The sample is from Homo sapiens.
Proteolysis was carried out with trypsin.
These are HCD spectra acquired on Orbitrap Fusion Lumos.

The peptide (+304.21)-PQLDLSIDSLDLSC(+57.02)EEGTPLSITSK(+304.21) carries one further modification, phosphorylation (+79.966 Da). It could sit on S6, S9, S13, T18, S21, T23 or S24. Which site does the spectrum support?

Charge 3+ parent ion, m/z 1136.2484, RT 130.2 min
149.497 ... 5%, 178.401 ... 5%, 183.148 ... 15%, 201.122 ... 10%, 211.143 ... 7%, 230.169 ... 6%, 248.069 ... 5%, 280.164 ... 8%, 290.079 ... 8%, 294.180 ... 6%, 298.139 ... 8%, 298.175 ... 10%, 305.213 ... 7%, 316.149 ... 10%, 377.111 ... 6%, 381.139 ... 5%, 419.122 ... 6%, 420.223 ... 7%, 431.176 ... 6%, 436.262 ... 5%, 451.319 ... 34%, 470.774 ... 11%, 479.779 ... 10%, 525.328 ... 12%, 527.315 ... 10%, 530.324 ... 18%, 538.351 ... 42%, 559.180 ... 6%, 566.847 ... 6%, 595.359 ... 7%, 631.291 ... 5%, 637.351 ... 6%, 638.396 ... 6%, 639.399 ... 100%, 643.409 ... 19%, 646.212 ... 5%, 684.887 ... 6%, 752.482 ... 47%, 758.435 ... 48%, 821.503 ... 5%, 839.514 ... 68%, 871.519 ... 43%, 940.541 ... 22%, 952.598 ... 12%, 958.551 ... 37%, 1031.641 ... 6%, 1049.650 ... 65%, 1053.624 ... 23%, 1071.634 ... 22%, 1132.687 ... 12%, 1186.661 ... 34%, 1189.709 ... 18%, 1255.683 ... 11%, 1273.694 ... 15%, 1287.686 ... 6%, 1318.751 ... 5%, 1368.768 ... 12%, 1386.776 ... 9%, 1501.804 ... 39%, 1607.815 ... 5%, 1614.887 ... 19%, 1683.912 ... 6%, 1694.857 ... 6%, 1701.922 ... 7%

A fit to y7^2+ at 525.328, y5 at 839.514 and y7 at 1049.650 is obtained with T18 and not with S21. Ion(s) y9 at 1287.686 and b13 at 1701.922: match for T18, no match for S13. The evidence from y3 at 639.399, y5 at 839.514 and y7 at 1049.650 fits T18 and not T23. So it is T18: (+304.21)-PQLDLSIDSLDLSC(+57.02)EEGT(+79.97)PLSITSK(+304.21).

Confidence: 99%
Fragment annotation:
451.319 → y1
538.351 → y2
639.399 → y3
752.482 → y4
839.514 → y5
952.598 → y6
1049.650 → y7
525.328 → y7^2+
1287.686 → y9
530.324 → b2
643.409 → b3
758.435 → b4
871.519 → b5
958.551 → b6
1071.634 → b7
1186.661 → b8
1273.694 → b9
1386.776 → b10
1501.804 → b11
1614.887 → b12
1701.922 → b13
821.503 → y5-H2O
1031.641 → y7-H2O
1132.687 → y8-H3PO4
566.847 → y8-H3PO4^2+
1189.709 → y9-H3PO4
595.359 → y9-H3PO4^2+
1318.751 → y10-H3PO4
1607.815 → y12-H3PO4
1694.857 → y13-H3PO4
940.541 → b6-H2O
1053.624 → b7-H2O
1255.683 → b9-H2O
1368.768 → b10-H2O
1683.912 → b13-H2O
183.148 → internal PL-CO
201.122 → internal LS
211.143 → internal PL
248.069 → internal SC(+57.02)
280.164 → internal PLS-H2O
290.079 → internal C(+57.02)E
298.139 → internal DLS-H2O
298.175 → internal PLS
316.149 → internal DLS
377.111 → internal SC(+57.02)E
419.122 → internal C(+57.02)EE
431.176 → internal DSLD
305.213 → tag ion